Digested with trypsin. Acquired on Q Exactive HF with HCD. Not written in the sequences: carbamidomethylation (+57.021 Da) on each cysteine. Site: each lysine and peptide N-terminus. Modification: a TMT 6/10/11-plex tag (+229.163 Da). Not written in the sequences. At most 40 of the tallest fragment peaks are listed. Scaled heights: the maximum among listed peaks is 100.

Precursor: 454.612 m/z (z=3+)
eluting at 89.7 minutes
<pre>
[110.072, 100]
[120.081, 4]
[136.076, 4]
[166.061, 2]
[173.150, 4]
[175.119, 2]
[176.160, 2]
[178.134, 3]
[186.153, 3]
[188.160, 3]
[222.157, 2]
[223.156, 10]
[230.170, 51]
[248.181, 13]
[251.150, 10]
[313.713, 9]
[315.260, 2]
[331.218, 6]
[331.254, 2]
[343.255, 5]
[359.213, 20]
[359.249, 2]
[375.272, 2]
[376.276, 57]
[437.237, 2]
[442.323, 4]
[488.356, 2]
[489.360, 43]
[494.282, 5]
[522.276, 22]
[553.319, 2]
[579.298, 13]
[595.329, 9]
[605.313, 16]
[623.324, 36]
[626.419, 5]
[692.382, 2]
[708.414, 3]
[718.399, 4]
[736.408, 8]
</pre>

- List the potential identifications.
  EYTIHLK
Confidence: high

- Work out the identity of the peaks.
  376.276 -> y1, 489.360 -> y2, 626.419 -> y3, 313.713 -> y3(2+), 359.213 -> b1, 522.276 -> b2, 623.324 -> b3, 736.408 -> b4, 437.237 -> b5(2+), 359.249 -> y1-NH3, 605.313 -> b3-H2O, 718.399 -> b4-H2O, 331.218 -> a1, 494.282 -> a2, 595.329 -> a3, 708.414 -> a4, 223.156 -> int(IH-CO), 251.150 -> int(IH), 110.072 -> immonium H, 136.076 -> immonium Y, 230.170 -> tag ion

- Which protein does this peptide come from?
  60S ribosomal protein L31 (EHUX00137_LOCUS3012, A0A7S3RJ13), residues 124 to 130 (other genes whose proteins hold it: 1).

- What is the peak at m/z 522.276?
  m/z 522.276, ion b2, the first 2 residues (EY), charge 1+.

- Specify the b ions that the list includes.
  b1, b2, b3, b4 and b5.

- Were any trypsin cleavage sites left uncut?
  Count: 0.